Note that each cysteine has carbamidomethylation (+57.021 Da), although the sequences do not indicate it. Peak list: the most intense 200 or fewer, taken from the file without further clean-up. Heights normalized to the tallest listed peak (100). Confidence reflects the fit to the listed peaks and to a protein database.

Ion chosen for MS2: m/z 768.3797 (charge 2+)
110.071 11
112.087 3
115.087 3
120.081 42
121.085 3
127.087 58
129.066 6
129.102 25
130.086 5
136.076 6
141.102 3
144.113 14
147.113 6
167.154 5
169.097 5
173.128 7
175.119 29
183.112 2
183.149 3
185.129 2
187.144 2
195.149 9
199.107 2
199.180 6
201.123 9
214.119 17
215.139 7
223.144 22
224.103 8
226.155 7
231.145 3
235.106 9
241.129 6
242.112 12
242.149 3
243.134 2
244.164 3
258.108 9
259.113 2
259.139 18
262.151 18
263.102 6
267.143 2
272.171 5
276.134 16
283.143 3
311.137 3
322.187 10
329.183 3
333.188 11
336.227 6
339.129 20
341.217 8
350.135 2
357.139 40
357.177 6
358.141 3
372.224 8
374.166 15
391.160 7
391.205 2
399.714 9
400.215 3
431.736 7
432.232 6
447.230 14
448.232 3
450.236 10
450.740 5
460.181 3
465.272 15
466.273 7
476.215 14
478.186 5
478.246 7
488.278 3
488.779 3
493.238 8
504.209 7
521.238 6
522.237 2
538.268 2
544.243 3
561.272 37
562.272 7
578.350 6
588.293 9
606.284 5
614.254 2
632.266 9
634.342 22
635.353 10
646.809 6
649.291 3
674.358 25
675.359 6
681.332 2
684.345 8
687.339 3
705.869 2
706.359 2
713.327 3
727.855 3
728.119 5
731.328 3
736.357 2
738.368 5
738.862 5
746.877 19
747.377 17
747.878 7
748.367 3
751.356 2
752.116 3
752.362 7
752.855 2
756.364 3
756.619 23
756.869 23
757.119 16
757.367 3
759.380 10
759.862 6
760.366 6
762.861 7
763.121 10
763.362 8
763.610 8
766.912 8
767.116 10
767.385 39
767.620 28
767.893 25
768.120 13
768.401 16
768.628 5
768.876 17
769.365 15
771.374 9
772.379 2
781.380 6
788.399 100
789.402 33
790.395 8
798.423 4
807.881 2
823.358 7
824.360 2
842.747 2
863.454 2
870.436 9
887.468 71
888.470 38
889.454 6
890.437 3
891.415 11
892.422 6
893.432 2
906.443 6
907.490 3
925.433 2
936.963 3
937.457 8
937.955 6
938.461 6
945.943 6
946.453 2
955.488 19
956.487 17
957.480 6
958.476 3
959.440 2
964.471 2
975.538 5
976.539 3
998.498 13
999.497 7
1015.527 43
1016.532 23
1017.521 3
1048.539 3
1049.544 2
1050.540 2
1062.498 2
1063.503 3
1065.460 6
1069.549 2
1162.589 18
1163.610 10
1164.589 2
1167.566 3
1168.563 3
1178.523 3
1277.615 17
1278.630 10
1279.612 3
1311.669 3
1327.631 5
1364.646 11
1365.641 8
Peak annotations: y1 = 175.119, y2 = 262.151, y3 = 333.188, y4 = 447.230, y5 = 561.272, y6 = 674.358, y7 = 788.399, y8 = 887.468, y9 = 1015.527, y10 = 1162.589, y11 = 1277.615, y12 = 1364.646, b2 = 259.139, b3 = 374.166, b4 = 521.238, b5 = 649.291, b6 = 748.367, y5-NH3 = 544.243, y7-NH3 = 771.374, y8-NH3 = 870.436, y9-NH3 = 998.498, b2-H2O = 241.129, b2-NH3 = 242.112, b3-NH3 = 357.139, b4-NH3 = 504.209, b5-NH3 = 632.266, b6-NH3 = 731.328, a1 = 144.113, a2 = 231.145, a4 = 493.238, p-H2O^2 = 759.380, p-NH3^2 = 759.862, internal VN = 214.119, internal DF-CO = 235.106, internal DF = 263.102, internal FQ = 276.134, internal SDF = 350.135, internal DFQ = 391.160, immonium R-NH3 = 112.087, immonium F = 120.081, immonium F M+1 = 121.085, b3-NH3 M+1 = 358.141, y4 M+1 = 448.232, b4 M+1 = 522.237, y5 M+1 = 562.272, y6 M+1 = 675.359, p-NH3^2 M+1 = 760.366, y7-NH3 M+1 = 772.379, y7 M+1 = 789.402, y8 M+1 = 888.470, y9-NH3 M+1 = 999.497, y9 M+1 = 1016.532, y12 M+1 = 1365.641
Leading candidate: [Carbamyl]-KSDFQVNLNNASR, 0.99
Elemental formula: C63H102N22O23
Calculated monoisotopic mass: 1534.7488 Da
Error: -2.6 ppm
Share of listed intensity explained: 44%
Protein match: Catenin delta-1 (CTNND1, O60716)
Position in protein: 846-858
Organism: Homo sapiens
Observed mass: 1534.745 Da

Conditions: The specimen is from Homo sapiens. Sample conditions: strain: LoVo. Peptides were produced with trypsin as the protease. Fragmentation: HCD.